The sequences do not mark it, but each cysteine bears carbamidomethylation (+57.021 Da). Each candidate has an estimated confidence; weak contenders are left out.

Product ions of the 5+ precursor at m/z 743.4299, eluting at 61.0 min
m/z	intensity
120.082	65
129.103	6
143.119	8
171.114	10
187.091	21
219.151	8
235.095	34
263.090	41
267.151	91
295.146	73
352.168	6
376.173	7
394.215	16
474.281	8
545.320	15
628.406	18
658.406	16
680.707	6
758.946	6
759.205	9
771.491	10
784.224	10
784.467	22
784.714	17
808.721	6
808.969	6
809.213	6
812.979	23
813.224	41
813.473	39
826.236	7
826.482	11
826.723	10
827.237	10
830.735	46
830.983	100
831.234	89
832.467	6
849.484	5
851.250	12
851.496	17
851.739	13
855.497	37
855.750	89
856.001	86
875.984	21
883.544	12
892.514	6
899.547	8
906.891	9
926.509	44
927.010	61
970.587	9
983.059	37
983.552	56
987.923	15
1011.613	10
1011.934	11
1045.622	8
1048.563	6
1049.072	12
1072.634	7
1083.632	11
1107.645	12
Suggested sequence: FFVADTANEALEAAKRLNAKEIVLKAQILAGGRGK (0.90)
Mods: none | Formula: C166H278N48O48 | Precursor mass error: +9.2 ppm | From protein: Succinate--CoA ligase [GDP-forming] subunit beta, mitochondrial (SUCLG2, Q96I99) | Residues: 59-93 | Organism: Homo sapiens | Observed mass: 3712.113 Da | Residues the ladder does not order: D5-T6, N8-E9, A10-K25, G31-K35
Ions assigned: 474.28 [y5] | 545.32 [y6] | 658.41 [y7] | 771.49 [y8] | 899.55 [y9] | 970.59 [y10] | 906.89 [y26^3] | 987.92 [y28^3] | 1011.61 [y29^3] | 1083.63 [y31^3] | 295.15 [b2] | 394.22 [b3] | 129.10 [y1-H2O] | 267.15 [a2] | 120.08 [immonium F]

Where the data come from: Species: Homo sapiens. Digestion of the proteins employed trypsin. Tandem mass spectra were obtained by HCD.